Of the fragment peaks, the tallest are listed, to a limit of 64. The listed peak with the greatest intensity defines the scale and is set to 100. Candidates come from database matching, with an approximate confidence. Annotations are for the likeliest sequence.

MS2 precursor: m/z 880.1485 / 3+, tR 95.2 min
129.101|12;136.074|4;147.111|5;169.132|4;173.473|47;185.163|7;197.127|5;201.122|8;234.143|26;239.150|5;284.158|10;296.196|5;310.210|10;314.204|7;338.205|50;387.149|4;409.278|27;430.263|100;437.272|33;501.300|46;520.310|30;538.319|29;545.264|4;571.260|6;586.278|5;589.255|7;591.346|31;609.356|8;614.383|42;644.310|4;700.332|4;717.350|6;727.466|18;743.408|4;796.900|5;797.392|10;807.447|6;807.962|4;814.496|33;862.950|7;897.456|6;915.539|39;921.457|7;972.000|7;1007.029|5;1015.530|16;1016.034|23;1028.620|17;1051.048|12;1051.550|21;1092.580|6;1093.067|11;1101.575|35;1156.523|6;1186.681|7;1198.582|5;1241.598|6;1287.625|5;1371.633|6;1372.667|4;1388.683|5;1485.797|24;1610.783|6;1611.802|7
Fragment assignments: 129.101: y1-H2O, 147.111: y1, 197.127: a2, 201.122: int. VT, 234.143: y2, 284.158: int. PVS, 296.196: int. LVT-H2O, 310.210: a3, 314.204: int. LVT, 338.205: b3, 387.149: int. PSDS, 409.278: a4, 430.263: y4, 437.272: b4, 501.300: y5, 520.310: b5-H2O, 538.319: b5, 591.346: b6-H2O, 609.356: b6, 614.383: y6, 727.466: y7, 743.408: y15++, 796.900: b16-H2O++, 797.392: b16-NH3++, 807.447: y16++, 814.496: y8, 897.456: b9, 915.539: y9, 1007.029: y20-NH3++, 1015.530: y20++, 1016.034: y20++ isotope, 1028.620: y10, 1051.048: y21++, 1051.550: y21++ isotope, 1092.580: y22-H2O++, 1093.067: y22-NH3++, 1101.575: y22++, 1186.681: y12, 1485.797: y15, 1610.783: b16
Rank 1: [Gln->pyro-Glu]-QLLVTASNSQKPSDSALTSLLAPVSK
ID confidence: 0.99
Close rivals: n/a
Modified residues: cyclisation to pyroglutamate on the N-terminus; Formula: C115H196N30O40; Calculated mass: 2637.4225 Da; Precursor mass error: +0.4 ppm; Cleavages seen: 17 of 25; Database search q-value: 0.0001; Organism: Labeo rohita; Observed mass: 2637.424 Da

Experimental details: Biological source: Labeo rohita. Conditions of this sample: material: intestine tissue; treatment: vehicle (PBS injection); time: 48 hours post infection. Proteins were cut into peptides with trypsin. The mass spectrometer used was Orbitrap Fusion, with HCD as the fragmentation method.